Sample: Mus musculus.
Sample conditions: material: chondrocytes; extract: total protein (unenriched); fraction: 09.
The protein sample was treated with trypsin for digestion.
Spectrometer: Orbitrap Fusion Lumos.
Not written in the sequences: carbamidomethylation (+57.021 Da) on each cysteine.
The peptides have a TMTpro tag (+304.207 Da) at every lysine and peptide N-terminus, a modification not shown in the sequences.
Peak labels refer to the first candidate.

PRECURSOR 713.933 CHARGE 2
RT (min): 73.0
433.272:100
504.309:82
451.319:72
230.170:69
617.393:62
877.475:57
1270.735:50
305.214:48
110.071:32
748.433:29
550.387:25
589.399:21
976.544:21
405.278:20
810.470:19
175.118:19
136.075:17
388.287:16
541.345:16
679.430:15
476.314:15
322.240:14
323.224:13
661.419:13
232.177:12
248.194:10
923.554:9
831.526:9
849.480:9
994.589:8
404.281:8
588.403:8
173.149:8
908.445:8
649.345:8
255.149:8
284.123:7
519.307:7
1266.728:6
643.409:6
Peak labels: y1 +K at 451.32, y2 +V at 550.39, y3 +E at 679.43, y4 +M at 810.47, y5 +L at 923.55, y6 +A at 994.59, b1 +Q at 433.27, b2 +A at 504.31, b3 +L at 617.39, b4 +M at 748.43, b5 +E at 877.48, b6 +V at 976.54, y3-H2O at 661.42, a1 at 405.28, a2 at 476.31, a3 at 589.40, a5 at 849.48, tag ion at 305.21
Candidates:
1. QALMEVK - 99%
Modifications: only the fixed ones; Calculated mass: 1425.8511 Da; Intensity explained: 64%; Cleavages seen: 6 of 6; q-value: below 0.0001; Source protein: Hexokinase-1 (Hk1, P17710); Species: Mus musculus; Precursor neutral mass: 1425.851 Da; Order taken from the database: none